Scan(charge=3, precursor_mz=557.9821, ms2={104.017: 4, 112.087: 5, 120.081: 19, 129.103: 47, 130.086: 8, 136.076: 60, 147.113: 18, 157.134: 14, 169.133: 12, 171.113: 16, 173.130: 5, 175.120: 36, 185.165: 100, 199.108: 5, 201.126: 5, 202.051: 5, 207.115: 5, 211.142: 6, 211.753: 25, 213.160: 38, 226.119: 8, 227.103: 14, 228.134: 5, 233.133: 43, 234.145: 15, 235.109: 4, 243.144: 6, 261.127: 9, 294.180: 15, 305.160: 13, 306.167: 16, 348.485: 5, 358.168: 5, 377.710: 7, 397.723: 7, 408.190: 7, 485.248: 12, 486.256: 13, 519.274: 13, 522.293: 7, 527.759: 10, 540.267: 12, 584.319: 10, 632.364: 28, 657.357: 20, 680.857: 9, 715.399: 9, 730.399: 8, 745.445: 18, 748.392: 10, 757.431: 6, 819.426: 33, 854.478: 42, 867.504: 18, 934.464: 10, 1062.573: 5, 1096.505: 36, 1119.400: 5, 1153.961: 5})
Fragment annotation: 120.08 -> immonium F, 129.10 -> y1-H2O, 130.09 -> y1-NH3, 147.11 -> y1, 185.17 -> a2, 213.16 -> b2, 294.18 -> y2, 522.29 -> y4, 680.86 -> y12++, 730.40 -> y13++, 819.43 -> y7, 934.46 -> y8, 1062.57 -> b10-NH3
Best match: VIVAINKDPEADIFK 99%
Elemental formula: C77H126N18O23; Mass error: +0.1 ppm; Intensity explained: 33%

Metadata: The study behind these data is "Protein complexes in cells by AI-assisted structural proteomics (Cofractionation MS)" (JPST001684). The biological material was derived from Bacillus subtilis subsp. subtilis str. 168. Sample conditions: strain: 168. Enzymatic digestion was performed using trypsin. MS used: Q Exactive.